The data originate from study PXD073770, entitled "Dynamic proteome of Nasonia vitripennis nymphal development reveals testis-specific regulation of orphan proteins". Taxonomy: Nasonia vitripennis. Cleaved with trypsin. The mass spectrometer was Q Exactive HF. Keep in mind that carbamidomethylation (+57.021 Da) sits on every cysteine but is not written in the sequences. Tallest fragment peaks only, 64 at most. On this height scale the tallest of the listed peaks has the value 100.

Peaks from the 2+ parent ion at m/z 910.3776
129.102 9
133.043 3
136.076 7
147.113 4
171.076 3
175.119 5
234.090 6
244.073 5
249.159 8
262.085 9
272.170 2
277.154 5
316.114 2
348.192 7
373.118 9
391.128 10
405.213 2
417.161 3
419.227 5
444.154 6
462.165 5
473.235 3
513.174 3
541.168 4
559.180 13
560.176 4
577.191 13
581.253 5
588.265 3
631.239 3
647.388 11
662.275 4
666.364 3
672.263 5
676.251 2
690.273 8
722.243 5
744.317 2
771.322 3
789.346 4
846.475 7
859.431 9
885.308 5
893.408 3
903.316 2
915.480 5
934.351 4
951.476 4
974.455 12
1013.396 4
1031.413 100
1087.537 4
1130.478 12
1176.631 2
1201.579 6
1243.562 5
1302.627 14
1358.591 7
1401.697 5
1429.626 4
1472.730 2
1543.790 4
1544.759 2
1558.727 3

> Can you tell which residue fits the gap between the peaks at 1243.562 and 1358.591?
The spacing comes out at 115.029. That corresponds to aspartate (D), residue mass 115.027.

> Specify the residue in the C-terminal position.
Residue: lysine (K).

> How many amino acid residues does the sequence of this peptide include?
It contains 15 residues.

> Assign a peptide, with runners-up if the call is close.
CTEADLVPGCEDYYK
Posterior probability: 99%

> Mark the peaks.
- 147.11: y1
- 473.24: y3
- 588.27: y4
- 934.35: y7
- 1031.41: y8
- 1130.48: y9
- 1243.56: y10
- 1358.59: y11
- 1429.63: y12
- 262.09: b2
- 391.13: b3
- 462.17: b4
- 577.19: b5
- 690.27: b6
- 789.35: b7
- 129.10: y1-18
- 1013.40: y8-18
- 244.07: b2-18
- 373.12: b3-18
- 444.15: b4-18
- 559.18: b5-18
- 672.26: b6-18
- 133.04: a1
- 234.09: a2
- 316.11: int(EAD)
- 417.16: int(TEAD)
- 722.24: int(PGCEDY)
- 136.08: immonium Y

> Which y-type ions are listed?
y1, y3, y4, y7, y8, y9, y10, y11 and y12.

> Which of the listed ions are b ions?
b2, b3, b4, b5, b6 and b7.